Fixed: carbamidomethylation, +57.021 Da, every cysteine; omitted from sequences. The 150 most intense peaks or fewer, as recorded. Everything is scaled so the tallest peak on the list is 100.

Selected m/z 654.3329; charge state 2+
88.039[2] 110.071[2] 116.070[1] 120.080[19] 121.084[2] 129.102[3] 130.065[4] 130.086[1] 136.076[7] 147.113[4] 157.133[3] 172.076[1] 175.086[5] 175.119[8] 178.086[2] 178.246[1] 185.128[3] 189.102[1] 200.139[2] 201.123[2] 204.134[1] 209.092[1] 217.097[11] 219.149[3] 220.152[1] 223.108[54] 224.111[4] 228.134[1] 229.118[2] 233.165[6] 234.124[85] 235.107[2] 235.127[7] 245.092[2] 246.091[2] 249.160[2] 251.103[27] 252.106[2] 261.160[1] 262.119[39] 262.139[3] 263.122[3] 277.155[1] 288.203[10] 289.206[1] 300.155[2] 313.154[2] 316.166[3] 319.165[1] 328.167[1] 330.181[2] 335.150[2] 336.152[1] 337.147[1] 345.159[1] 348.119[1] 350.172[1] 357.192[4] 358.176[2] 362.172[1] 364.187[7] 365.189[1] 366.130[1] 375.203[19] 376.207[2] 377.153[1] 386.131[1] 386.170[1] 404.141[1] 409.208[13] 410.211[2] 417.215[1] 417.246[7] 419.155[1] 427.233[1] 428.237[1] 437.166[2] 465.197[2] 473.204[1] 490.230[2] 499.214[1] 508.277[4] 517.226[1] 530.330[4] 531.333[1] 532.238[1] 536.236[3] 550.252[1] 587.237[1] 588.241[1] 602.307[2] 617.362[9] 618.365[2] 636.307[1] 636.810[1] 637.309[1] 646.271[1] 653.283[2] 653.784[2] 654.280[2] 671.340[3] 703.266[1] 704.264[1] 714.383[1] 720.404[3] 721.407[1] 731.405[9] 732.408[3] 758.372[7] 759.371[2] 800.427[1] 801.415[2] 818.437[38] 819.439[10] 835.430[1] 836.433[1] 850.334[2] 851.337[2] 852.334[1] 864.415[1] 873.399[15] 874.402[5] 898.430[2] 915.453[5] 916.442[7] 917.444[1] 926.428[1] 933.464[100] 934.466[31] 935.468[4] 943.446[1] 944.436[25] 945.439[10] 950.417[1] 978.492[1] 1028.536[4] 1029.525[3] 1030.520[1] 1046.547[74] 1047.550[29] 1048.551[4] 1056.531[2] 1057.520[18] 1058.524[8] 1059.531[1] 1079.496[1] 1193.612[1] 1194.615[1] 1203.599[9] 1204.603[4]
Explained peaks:
88.039 → immonium D
120.080 → immonium F
121.084 → immonium F isotope
175.119 → y1
201.123 → int. SI
229.118 → int. ID
233.165 → int. FI-CO
234.124 → a2
235.127 → a2 isotope
245.092 → b2-NH3
261.160 → int. FI
262.119 → b2
263.122 → b2 isotope
288.203 → y2
289.206 → y2 isotope
357.192 → b3-H2O
358.176 → b3-NH3
375.203 → b3
376.207 → b3 isotope
404.141 → int. DSNS
417.246 → y3
473.204 → b4-NH3
490.230 → b4
530.330 → y4
531.333 → y4 isotope
617.362 → y5
618.365 → y5 isotope
714.383 → y6-NH3
731.405 → y6
732.408 → y6 isotope
800.427 → y7-H2O
801.415 → y7-NH3
818.437 → y7
819.439 → y7 isotope
915.453 → y8-H2O
916.442 → y8-NH3
917.444 → y8-NH3 isotope
933.464 → y8
934.466 → y8 isotope
935.468 → y8 2nd isotope
1028.536 → y9-H2O
1029.525 → y9-NH3
1030.520 → y9-NH3 isotope
1046.547 → y9
1047.550 → y9 isotope
1048.551 → y9 2nd isotope
1193.612 → y10
1194.615 → y10 isotope
First choice: NFIDSNSIEIR
Match confidence: confident, 99%
Mods: none
Share of listed intensity explained: 61%
Backbone bonds with an ion: 10 of 10
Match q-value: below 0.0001
Order taken from the database: none
Probably mixed in: SYLADSYVFDK, charge 2, m/z 654.31; its peaks: y1 147.113, b2 251.103, y2 262.139, b3 364.187, y3 409.208, y4 508.277, b5 550.252, y5 671.340, y6 758.372, y7 873.399, y8 944.436, y9 1057.520

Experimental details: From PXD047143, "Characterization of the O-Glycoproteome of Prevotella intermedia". The sample under study is from Prevotella intermedia ATCC 25611 = DSM 20706. Sample details: strain: ATCC 25611. Proteolysis: trypsin. Instrument of acquisition: Orbitrap Fusion Lumos.